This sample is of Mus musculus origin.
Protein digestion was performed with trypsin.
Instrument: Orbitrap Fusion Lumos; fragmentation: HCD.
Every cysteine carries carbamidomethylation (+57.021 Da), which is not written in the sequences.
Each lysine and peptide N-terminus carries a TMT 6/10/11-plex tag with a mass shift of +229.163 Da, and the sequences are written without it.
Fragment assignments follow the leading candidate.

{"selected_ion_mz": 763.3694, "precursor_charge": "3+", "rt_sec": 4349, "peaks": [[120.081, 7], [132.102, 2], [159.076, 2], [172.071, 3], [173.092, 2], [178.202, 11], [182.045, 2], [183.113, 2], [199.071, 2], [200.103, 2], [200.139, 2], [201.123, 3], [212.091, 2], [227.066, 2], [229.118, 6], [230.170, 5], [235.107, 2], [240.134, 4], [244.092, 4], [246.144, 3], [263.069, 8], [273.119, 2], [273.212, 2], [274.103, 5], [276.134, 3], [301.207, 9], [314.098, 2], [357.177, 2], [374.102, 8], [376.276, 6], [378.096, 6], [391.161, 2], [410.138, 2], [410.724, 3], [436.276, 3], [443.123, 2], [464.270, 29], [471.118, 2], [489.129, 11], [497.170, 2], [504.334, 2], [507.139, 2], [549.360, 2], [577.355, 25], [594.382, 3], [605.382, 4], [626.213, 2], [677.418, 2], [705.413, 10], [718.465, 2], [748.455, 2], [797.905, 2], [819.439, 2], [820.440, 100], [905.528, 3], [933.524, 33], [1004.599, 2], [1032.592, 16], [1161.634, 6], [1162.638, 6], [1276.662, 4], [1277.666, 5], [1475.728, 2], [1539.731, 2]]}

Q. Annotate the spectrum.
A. 132.10 -> y1 +I; 246.14 -> y2 +N; 301.21 -> b1 +A; 464.27 -> b2 +Y; 577.36 -> b3 +L; 705.41 -> b4 +Q; 820.44 -> b5 +D; 933.52 -> b6 +L; 1032.59 -> b7 +V; 1161.63 -> b8 +E; 1276.66 -> b9 +D; 229.12 -> y2-NH3; 273.21 -> a1; 436.28 -> a2; 549.36 -> a3; 677.42 -> a4; 905.53 -> a6; 1004.60 -> a7; 159.08 -> int(TG); 172.07 -> int(GN); 173.09 -> int(AT); 200.10 -> int(QA); 244.09 -> int(QD); 263.07 -> int(DM[Oxidation]); 273.12 -> int(TGN); 276.13 -> int(FQ); 357.18 -> int(LQD); 378.10 -> int(DM[Oxidation]D); 391.16 -> int(DFQ); 410.14 -> int(M[Oxidation]DF); 507.14 -> int(EDM[Oxidation]D); 120.08 -> Imm-F; 230.17 -> intact tag; 1162.64 -> b8 13C; 1277.67 -> b9 13C

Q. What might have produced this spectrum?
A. AYLQDLVEDM[Oxidation]DFQATGNI
Confidence: 99%

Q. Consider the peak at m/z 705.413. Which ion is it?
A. m/z 705.413 is labelled b4, which refers to the first 4 residues (AYLQ), charge 1+.

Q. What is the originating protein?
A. Interferon regulatory factor 3 (Irf3, P70671), residues 402 to 419.

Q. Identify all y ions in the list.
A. y1 and y2.

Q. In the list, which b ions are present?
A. b1, b2, b3, b4, b5, b6, b7, b8 and b9.